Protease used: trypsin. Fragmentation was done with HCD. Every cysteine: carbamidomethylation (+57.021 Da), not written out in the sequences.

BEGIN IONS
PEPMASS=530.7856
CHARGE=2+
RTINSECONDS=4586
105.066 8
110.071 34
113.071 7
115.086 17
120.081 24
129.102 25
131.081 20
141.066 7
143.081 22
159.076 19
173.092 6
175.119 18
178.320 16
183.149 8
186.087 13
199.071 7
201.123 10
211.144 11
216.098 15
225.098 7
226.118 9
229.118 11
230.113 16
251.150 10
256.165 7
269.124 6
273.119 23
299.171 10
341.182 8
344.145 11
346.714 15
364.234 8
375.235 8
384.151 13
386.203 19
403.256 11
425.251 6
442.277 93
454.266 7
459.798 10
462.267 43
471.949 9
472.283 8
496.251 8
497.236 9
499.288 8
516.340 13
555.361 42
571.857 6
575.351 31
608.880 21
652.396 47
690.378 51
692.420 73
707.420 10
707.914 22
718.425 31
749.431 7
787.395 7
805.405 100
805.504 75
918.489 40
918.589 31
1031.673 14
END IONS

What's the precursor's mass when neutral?
1059.557 Da; that is (m/z − 1.00728) times 2.

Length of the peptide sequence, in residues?
Residue count: 10.

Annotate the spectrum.
375.235 = y3, 462.267 = y4, 575.351 = y5, 690.378 = y6, 805.405 = y7, 918.489 = y8, 143.081 = b2, 256.165 = b3, 787.395 = y7-H2O, 115.086 = a2, 344.145 = internal-LDD

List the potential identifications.
AALDDLSSRL
Chance of being right: 99%

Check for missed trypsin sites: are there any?
1 (after R9).

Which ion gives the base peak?
At m/z 805.405 the ion is y7, which denotes the last 7 residues (DDLSSRL), charge 1+.

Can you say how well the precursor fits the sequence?
With a calculated m/z of 530.7853, the error comes to +0.6 ppm.